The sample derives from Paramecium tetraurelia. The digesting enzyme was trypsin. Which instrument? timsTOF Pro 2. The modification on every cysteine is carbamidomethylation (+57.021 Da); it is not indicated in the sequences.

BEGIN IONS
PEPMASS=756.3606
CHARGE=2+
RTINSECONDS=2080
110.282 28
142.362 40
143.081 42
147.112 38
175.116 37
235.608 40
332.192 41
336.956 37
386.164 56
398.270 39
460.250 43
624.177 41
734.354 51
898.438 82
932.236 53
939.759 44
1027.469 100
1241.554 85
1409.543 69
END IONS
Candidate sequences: {"AAQDVEFQYQGQK": "99%"}
Chemical formula: C66H98N18O23 | Calculated monoisotopic mass: 1510.7052 Da | Precursor error: +0.9 ppm | Intensity explained: 31% | Stretches of unproven order: Q3-D4, V5-E6, F7-Y9, G11-Q12
What each peak is: 147.112 -> y1, 332.192 -> y3, 460.250 -> y4, 898.438 -> y7, 143.081 -> b2, 386.164 -> b4